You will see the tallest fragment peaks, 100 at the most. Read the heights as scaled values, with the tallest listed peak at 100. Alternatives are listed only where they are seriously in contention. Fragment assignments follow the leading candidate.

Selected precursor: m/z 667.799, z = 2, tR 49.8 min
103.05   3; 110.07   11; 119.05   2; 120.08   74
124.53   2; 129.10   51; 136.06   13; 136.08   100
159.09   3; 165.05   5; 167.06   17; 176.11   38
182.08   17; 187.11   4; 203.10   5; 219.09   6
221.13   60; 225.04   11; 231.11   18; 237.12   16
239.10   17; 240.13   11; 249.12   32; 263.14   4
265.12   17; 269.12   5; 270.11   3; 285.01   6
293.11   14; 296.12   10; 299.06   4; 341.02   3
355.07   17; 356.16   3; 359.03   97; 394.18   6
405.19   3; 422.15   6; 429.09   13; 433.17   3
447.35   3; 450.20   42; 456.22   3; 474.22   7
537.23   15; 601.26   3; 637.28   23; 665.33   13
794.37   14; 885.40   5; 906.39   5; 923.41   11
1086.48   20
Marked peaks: 182.08 -> y1+, 296.12 -> y2+, 450.20 -> y4+, 537.23 -> y5+, 665.33 -> y6+, 794.37 -> y7+, 923.41 -> y8+, 1086.48 -> y9+, 249.12 -> b2+, 885.40 -> b7+, 433.17 -> y4-NH3+, 906.39 -> y8-NH3+, 231.11 -> b2-H2O+, 394.18 -> b3-H2O+, 221.13 -> a2+, 237.12 -> int. TY-CO, 265.12 -> int. TY, 269.12 -> int. PGN, 293.11 -> int. YE, 356.16 -> int. SPGN, 422.15 -> int. YEE, 474.22 -> int. EEKS, 120.08 -> imm. F, 136.08 -> imm. Y
Peptide candidates:
1. FTYEEKSPGNY | 99%
Share of listed intensity explained: 58%; Taxon: Homo sapiens; Observed mass: 1333.583 Da

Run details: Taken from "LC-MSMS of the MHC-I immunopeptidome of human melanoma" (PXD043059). Organism(s): Homo sapiens. Conditions of this sample: extract: MHC class I immunoprecipitated peptides. No protease was used to prepare these peptides. Instrument: orbitrap.